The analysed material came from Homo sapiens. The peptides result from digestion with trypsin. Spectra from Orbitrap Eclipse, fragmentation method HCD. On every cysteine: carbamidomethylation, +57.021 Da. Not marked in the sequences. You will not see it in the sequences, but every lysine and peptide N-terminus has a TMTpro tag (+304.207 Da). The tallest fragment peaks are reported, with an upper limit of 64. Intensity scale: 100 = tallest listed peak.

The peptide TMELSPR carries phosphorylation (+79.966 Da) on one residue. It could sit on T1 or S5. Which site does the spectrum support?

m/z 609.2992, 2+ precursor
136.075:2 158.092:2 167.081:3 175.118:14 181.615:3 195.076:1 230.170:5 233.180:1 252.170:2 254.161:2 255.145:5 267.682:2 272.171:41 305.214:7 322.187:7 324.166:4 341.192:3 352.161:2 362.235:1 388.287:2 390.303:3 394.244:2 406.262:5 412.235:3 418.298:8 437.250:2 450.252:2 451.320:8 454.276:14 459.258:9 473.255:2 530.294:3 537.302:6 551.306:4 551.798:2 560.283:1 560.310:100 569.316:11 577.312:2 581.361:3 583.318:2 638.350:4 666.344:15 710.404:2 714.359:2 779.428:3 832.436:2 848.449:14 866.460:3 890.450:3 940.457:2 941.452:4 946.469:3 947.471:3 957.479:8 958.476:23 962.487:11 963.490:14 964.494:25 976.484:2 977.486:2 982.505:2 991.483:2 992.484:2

The modification sits at S5, so the peptide is TMELS[Phospho]PR. Modification at S5 explains b1 at 406.262, b2 at 537.302 and b3 at 666.344; modification at T1 does not.

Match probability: 99%
Matched peaks: [(158.092, "y1-NH3"), (175.118, "y1"), (254.161, "y2-H2O"), (255.145, "y2-NH3"), (272.171, "y2"), (305.214, "cleaved tag"), (341.192, "y3-H3PO4"), (406.262, "b1"), (454.276, "y4-H3PO4"), (537.302, "b2"), (560.310, "precursor-H3PO4++"), (583.318, "y5-H3PO4"), (638.350, "a3"), (666.344, "b3"), (714.359, "y6-H3PO4"), (779.428, "b4"), (848.449, "b5-H3PO4")]